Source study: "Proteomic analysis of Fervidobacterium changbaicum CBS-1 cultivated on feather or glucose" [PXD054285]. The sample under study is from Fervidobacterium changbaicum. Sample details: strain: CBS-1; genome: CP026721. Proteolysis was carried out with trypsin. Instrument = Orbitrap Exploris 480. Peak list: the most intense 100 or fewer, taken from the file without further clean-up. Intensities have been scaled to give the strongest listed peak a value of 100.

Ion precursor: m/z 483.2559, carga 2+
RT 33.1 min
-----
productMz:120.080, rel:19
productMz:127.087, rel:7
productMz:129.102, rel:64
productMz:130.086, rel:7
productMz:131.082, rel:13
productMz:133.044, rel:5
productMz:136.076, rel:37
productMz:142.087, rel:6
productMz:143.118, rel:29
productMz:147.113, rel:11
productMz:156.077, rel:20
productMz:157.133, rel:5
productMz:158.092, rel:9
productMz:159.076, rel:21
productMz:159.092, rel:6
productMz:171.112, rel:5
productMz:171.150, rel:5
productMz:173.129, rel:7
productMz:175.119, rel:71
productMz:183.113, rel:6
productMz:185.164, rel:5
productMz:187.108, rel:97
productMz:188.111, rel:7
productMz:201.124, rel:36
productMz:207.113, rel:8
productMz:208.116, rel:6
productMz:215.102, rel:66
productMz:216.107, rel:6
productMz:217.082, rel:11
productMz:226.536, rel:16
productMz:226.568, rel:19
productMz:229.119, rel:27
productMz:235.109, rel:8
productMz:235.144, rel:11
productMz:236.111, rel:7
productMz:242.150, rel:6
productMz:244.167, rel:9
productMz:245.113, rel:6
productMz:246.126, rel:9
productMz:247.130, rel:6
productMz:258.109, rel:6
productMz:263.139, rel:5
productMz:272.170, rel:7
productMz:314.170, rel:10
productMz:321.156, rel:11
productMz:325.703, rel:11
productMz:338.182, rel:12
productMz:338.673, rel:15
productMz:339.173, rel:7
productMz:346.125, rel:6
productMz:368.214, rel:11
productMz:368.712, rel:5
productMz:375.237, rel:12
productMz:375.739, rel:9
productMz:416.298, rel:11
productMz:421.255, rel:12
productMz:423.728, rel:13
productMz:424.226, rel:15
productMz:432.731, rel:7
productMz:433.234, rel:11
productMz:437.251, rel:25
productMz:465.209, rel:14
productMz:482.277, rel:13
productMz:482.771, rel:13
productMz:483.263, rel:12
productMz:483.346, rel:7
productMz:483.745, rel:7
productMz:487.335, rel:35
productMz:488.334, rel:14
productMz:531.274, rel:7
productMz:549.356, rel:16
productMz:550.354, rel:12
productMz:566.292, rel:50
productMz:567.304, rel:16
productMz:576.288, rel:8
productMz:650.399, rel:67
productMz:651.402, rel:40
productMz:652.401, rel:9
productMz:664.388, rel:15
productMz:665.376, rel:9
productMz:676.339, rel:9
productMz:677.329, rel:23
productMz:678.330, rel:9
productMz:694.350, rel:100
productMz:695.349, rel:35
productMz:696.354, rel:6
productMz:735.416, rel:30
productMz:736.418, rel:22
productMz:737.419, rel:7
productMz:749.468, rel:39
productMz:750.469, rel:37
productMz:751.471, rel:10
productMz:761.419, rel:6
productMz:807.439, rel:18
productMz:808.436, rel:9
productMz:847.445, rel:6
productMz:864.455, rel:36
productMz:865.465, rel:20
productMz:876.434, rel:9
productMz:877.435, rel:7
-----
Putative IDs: {"TGIQEVYR": "confident, 99%"}
PTMs: none | Chemical formula: C42H68N12O14 | Error: -0.6 ppm | Intensity explained: 32% | Backbone bonds with an ion: 7 of 7 | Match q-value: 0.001 | Protein's organism: Fervidobacterium changbaicum | Neutral mass: 964.497 Da | Order not shown by the fragments: none
What each peak is: a2 (131.082), immonium Y (136.076), y1-17 (158.092), b2 (159.076), y1 (175.119), a3 (244.167), y2-17 (321.156), y2 (338.182), y5-18^2 (338.673), y5-18^2 M+1 (339.173), y7-18^2 (423.728), y7^2 (432.731), y3 (437.251), y4 (566.292), y5-18 (676.339), y5-17 (677.329), y5-17 M+1 (678.330), y5 (694.350), y5 M+1 (695.349), y5 M+2 (696.354), y6 (807.439), y6 M+1 (808.436), y7 (864.455), y7 M+1 (865.465)